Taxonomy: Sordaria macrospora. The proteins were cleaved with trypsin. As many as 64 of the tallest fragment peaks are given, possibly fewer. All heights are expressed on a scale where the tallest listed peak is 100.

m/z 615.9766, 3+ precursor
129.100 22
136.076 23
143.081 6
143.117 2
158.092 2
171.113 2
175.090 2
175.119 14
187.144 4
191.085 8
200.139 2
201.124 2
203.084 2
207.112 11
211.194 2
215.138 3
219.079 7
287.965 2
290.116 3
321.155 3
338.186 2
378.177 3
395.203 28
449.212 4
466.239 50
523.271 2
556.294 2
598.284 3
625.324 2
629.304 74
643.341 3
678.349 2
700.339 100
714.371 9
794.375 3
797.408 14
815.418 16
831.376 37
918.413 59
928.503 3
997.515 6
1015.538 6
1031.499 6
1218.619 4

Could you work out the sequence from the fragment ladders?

Precursor: m/z 615.9766; charge: 3+; neutral mass: 1844.908 Da.

y series, C-terminal residue first, counted from water plus a proton (19.018):
y1 175.119: +156.101 = R
y2 338.186: +163.067 = Y
y3 395.203: +57.017 = G
y4 466.239: +71.036 = A
y5 629.304: +163.065 = Y
y6 700.339: +71.035 = A
y7 831.376: +131.037 = M
y8 918.413: +87.037 = S
y9 1031.499: +113.086 = L/I
Last y ion to MH+: 814.42 = a stretch that the mass alone does not identify

With a proton (1.007) as the starting point, the b ladder from the N-terminus reads:
b2 200.139: +199.132 = a mass that would fit A + K
b(n) 643.341: +443.202 = a stretch that the mass alone does not identify
b(n) 714.371: +71.030 = A
b(n) 815.418: +101.047 = T
b(n) 928.503: +113.085 = L/I
b(n) 1015.538: +87.035 = S

These singly charged ions give only part of the sequence: [199.132][443.202]ATLSMAYAGYR. Leu and Ile weigh the same, so both are written L.

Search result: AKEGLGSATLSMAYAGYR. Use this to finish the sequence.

AK accounts for the 199.132 gap (calc. 199.132).
EGLGS accounts for the 443.202 gap (calc. 443.202).
Its calculated mass is 1844.909 Da, and the precursor gives 1844.908.

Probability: 0.98
Fragment ions: 136.076 = immonium Y; 143.117 = internal GL-CO; 158.092 = y1-NH3; 171.113 = internal GL; 175.090 = internal MA-CO; 175.119 = y1; 187.144 = internal TL-CO; 191.085 = internal SM-CO; 200.139 = b2; 201.124 = internal LS; 203.084 = internal MA; 215.138 = internal TL; 219.079 = internal SM; 290.116 = internal SMA; 321.155 = y2-NH3; 338.186 = y2; 378.177 = y3-NH3; 395.203 = y3; 449.212 = y4-NH3; 466.239 = y4; 625.324 = b7-H2O; 629.304 = y5; 643.341 = b7; 700.339 = y6; 714.371 = b8; 797.408 = b9-H2O; 815.418 = b9; 831.376 = y7; 918.413 = y8; 928.503 = b10; 997.515 = b11-H2O; 1015.538 = b11; 1031.499 = y9